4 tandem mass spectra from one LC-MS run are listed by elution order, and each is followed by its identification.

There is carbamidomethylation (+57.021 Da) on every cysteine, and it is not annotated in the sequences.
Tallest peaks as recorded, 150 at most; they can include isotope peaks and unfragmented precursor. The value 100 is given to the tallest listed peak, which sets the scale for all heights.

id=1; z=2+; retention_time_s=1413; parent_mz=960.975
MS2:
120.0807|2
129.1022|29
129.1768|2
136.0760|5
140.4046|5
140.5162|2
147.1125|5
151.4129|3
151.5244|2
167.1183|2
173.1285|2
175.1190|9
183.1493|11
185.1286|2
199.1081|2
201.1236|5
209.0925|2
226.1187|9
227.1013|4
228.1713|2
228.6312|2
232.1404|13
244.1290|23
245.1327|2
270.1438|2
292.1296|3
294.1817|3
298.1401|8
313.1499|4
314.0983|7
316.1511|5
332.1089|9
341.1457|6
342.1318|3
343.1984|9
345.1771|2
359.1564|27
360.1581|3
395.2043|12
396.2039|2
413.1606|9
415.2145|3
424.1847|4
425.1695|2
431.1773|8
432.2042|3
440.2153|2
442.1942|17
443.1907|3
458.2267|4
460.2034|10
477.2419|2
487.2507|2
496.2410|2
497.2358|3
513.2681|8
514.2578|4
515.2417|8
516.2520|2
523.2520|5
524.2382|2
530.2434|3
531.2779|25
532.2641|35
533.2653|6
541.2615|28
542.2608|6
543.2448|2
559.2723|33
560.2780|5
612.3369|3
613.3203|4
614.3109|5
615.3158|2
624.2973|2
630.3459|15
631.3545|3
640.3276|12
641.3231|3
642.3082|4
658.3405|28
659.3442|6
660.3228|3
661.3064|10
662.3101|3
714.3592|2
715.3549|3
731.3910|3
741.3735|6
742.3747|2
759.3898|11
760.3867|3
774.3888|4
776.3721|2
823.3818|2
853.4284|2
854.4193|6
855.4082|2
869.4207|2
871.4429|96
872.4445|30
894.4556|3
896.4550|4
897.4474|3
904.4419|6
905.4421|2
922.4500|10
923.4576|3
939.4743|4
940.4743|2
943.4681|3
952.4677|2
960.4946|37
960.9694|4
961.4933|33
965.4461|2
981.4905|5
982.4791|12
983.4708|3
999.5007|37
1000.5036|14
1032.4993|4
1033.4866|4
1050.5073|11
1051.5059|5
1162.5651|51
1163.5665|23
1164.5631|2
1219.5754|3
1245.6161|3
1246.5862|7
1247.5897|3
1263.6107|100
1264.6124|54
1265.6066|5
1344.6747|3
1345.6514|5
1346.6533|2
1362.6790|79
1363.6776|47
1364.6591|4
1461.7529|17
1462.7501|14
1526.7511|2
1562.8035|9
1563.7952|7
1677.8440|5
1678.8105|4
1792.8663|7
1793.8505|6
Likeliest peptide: KDDTVVTYQPLEHYGR - confident, 99%
Residues whose order the peaks leave open: none
Fragment ions:
y10 1263.6107
y7 871.4429
y11 1362.6790
y10 13C 1264.6124
y9 1162.5651
y11 13C 1363.6776
y8 999.5007
y4 532.2641
b5 559.2723
y7 13C 872.4445
b6 658.3405
b5-H2O 541.2615
b3 359.1564
a5 531.2779
y9 13C 1163.5665
b2 244.1290
y12 1461.7529
b4-H2O 442.1942
a6 630.3459
y8 13C 1000.5036
y12 13C 1462.7501
y2 232.1404
b6-H2O 640.3276
y3 395.2043
y8-NH3 982.4791
b7 759.3898
b9 1050.5073
b8 922.4500
y5 661.3064
b4 460.2034
b2-H2O 226.1187
y1 175.1190
internal DDT 332.1089
y13 1562.8035
internal DTV-H2O 298.1401
y4-NH3 515.2417
internal DDTV 431.1773
y10-NH3 1246.5862
y15 1792.8663
y13 13C 1563.7952
internal DDT-H2O 314.0983
b7-H2O 741.3735
b3-H2O 341.1457
b5-H2O 13C 542.2608
b8-H2O 904.4419
b6 13C 659.3442
y7-NH3 854.4193
y4 13C 533.2653
y10 13C2 1265.6066
b5 13C 560.2780
y8-H2O 981.4905
y11-NH3 1345.6514
internal TV 201.1236
imm(Y) 136.0760
b9 13C 1051.5059
internal DTV 316.1511
b2-NH3 227.1013
b9-H2O 1032.4993
b9-NH3 1033.4866
y6 774.3888
b8 13C 923.4576
b3-NH3 342.1318
a6 13C 631.3545
a7 731.3910
a8 894.4556
y10-NH3 13C 1247.5897
b3 13C 360.1581
internal YQ 292.1296
y5 13C 662.3101
b7 13C 760.3867
y11-H2O 1344.6747
y11-NH3 13C 1346.6533
y9 13C2 1164.5631
b8-H2O 13C 905.4421
internal TV-CO 173.1285
y3 13C 396.2039
p-NH3 2+ 952.4677
y7-H2O 853.4284
b7-H2O 13C 742.3747
b13 1526.7511
b2 13C 245.1327

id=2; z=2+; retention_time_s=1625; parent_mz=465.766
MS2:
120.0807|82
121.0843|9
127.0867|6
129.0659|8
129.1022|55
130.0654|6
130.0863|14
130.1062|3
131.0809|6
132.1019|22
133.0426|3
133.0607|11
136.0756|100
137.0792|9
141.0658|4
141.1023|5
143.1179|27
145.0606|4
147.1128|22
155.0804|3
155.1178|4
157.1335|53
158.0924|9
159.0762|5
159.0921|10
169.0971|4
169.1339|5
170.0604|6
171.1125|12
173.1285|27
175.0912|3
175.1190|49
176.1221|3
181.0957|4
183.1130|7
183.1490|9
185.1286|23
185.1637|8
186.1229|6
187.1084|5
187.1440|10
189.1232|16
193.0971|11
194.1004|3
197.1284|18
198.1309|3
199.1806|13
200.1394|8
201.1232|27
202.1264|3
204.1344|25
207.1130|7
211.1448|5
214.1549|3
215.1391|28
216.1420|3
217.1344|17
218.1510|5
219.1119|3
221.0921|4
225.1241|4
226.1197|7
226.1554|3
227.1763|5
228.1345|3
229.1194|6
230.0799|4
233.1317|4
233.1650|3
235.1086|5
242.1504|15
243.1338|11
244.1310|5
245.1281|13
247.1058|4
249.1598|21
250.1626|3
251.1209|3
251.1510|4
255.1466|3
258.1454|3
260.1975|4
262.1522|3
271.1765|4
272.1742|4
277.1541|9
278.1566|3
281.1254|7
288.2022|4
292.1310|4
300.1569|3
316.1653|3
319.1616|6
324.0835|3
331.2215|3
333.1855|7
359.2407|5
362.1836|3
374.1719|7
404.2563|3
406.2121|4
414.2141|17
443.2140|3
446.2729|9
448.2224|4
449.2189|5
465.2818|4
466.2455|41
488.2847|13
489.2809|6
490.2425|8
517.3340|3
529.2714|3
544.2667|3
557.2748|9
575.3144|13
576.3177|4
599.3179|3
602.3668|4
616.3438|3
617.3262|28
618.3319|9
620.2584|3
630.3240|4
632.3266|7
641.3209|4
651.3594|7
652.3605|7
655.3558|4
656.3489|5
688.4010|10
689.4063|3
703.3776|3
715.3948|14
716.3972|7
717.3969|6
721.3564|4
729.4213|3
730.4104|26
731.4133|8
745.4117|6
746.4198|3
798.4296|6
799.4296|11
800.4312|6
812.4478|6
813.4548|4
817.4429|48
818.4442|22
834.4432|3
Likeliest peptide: ISIEEAIR - confident, 99%
Residues whose order the peaks leave open: none
Fragment ions:
y1 175.1190
y7 817.4429
y5 617.3262
a2 173.1285
b2 201.1232
y6 730.4104
y7 13C 818.4442
y4 488.2847
y7-H2O 799.4296
y1-NH3 158.0924
y5 13C 618.3319
y6 13C 731.4133
b2-H2O 183.1130
y7-H2O 13C 800.4312
y3 359.2407
y2-NH3 271.1765
y2 288.2022
internal IEEA 443.2140
y5-H2O 599.3179
b2 13C 202.1264
y1 13C 176.1221

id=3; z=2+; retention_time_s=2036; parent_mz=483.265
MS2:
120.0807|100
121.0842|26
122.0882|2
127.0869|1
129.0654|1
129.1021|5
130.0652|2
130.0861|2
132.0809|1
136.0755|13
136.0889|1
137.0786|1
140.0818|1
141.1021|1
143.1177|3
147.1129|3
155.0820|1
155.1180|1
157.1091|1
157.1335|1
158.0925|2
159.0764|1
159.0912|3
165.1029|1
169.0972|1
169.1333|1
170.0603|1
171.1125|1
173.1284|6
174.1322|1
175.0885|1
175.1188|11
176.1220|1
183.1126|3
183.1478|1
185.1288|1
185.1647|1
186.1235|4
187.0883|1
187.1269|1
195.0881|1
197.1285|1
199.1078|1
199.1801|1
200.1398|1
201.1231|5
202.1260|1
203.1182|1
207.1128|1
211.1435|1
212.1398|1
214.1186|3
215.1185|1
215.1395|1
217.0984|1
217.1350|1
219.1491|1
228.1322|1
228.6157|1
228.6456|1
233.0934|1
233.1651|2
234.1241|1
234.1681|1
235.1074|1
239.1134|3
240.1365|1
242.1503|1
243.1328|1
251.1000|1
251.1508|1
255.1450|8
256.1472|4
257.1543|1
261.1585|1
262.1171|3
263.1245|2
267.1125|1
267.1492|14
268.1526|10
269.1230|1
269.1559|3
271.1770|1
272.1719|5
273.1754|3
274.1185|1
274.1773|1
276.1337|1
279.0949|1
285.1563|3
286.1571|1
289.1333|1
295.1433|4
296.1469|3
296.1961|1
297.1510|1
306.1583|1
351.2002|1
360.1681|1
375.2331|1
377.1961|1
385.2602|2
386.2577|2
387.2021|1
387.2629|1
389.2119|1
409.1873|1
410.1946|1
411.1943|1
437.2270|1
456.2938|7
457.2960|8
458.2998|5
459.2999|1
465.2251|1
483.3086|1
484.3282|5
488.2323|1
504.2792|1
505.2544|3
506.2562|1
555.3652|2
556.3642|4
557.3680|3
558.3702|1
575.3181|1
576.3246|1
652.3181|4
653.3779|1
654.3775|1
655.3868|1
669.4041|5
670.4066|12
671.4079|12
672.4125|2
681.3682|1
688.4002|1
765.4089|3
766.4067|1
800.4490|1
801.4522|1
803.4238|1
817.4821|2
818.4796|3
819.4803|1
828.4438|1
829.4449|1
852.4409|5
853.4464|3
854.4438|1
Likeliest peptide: ISLFQAMR - confident, 99%
Residues whose order the peaks leave open: none
Fragment ions:
imm(F) 120.0807
imm(F) 13C 121.0842
y1 175.1188
a2 173.1284
y7 852.4409
b2 201.1231
y5 652.3181
y6 765.4089
y7 13C 853.4464
y4 505.2544
b2-H2O 183.1126
y1-NH3 158.0925
internal LF-CO 233.1651
imm(F) 13C2 122.0882
y3 377.1961
y1 13C 176.1220
internal LF 261.1585
y6 13C 766.4067
b3-H2O 296.1961
y4 13C 506.2562
y7 13C2 854.4438
y4-NH3 488.2323
y2 306.1583
y1-H2O 157.1091
internal FQ 276.1337
y3-NH3 360.1681
y2-NH3 289.1333
internal LF-CO 13C 234.1681
b2 13C 202.1260
a2 13C 174.1322

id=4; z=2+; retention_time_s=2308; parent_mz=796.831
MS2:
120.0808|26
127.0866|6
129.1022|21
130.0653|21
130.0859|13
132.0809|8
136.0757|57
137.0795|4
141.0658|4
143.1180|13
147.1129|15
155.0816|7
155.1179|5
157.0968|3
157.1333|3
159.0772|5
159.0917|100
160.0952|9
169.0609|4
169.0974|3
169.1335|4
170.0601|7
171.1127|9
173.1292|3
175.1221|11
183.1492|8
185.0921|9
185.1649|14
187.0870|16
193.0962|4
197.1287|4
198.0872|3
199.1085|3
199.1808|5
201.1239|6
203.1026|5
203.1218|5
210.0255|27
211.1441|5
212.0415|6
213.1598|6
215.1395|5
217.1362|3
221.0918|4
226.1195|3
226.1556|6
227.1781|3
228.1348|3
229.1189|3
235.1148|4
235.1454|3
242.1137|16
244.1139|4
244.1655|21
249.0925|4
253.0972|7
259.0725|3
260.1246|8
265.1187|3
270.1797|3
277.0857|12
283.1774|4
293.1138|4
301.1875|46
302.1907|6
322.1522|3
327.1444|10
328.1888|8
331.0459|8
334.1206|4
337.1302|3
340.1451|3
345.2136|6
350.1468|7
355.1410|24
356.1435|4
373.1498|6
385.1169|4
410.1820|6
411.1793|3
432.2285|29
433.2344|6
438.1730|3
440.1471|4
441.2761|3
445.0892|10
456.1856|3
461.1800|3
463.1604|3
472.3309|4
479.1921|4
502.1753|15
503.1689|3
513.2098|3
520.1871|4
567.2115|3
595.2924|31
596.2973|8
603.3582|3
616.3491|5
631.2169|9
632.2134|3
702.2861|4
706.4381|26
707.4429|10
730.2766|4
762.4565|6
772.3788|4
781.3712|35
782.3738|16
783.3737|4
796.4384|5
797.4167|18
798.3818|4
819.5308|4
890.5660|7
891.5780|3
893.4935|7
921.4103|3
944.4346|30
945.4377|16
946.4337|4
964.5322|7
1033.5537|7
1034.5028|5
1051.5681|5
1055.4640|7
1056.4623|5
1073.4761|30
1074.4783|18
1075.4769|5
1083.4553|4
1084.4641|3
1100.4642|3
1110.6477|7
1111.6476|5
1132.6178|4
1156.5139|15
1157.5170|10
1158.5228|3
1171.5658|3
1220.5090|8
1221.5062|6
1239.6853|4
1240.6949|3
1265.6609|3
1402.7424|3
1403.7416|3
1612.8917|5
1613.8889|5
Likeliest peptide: EGWM(ox)EYWYMGPK - confident, 99%
Residues whose order the peaks leave open: E1-W3
Fragment ions:
imm(W) 159.0917
imm(Y) 136.0757
y3 301.1875
y6 781.3712
y5 595.2924
y7 944.4346
y8 1073.4761
y4 432.2285
b3-H2O 355.1410
y2 244.1655
y1-H2O 129.1022
y8 13C 1074.4783
y6 13C 782.3738
y7 13C 945.4377
y9-CH4SO 1156.5139
y1 147.1129
b4-H2O 502.1753
y1-NH3 130.0859
internal M(ox)E 277.0857
y9-CH4SO 13C 1157.5170
b5-H2O 631.2169
imm(W) 13C 160.0952
y5 13C 596.2973
y9 1220.5090
internal GP 155.0816
y8-H2O 1055.4640
y3 13C 302.1907
y9 13C 1221.5062
internal GP-CO 127.0866
b3 373.1498
y2-H2O 226.1556
y4 13C 433.2344
y8 13C2 1075.4769
a2 159.0772
y8-H2O 13C 1056.4623
b3-H2O 13C 356.1435
y7 13C2 946.4337
b2-H2O 169.0609
internal EY 293.1138
imm(Y) 13C 137.0795
internal EYW 479.1921
internal M(ox)EY 440.1471
b4 520.1871
internal M(ox)E-CO 249.0925
internal WM(ox) 334.1206
y6 13C2 783.3737
y3-H2O 283.1774
y9-CH4SO 13C2 1158.5228
internal YWY 513.2098
internal M(ox)E-H2O 259.0725
internal EY-CO 265.1187
internal EYW-H2O 461.1800
b4-CH4SO 456.1856
Further peaks fit a co-eluting peptide: TTGIVMDSGDGVTHTVPIYEGYALPHAILR, 4+, precursor 796.66. Ions: b2 203.1026, b3 260.1246, y6 706.4381, y10 1110.6477, y11 1239.6853, y12 1402.7424, y14 1612.8917

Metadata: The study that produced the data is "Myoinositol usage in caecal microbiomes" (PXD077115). Sample source (organism): Gallus gallus. The study asks how gut bacteria of laying hens use myo-inositol, using anaerobic enrichment cultures from ileal and caecal digesta of three hens grown in minimal medium without myo-inositol, with unlabelled myo-inositol or with 13C-labelled myo-inositol. Cultures were sampled over a 36 h time course for metaproteomics with protein stable-isotope probing and 13C-NMR metabolomics. Sample details: material: enrichment culture cell pellet from caecal digesta; treatment: 13C-labelled myo-inositol, 1 mM; dose: 1 mM; time: 8 hour incubation; medium: anaerobic minimal medium, 39 °C. Peptides were generated by digestion with trypsin. Instrument = Q Exactive HF; fragmentation = HCD.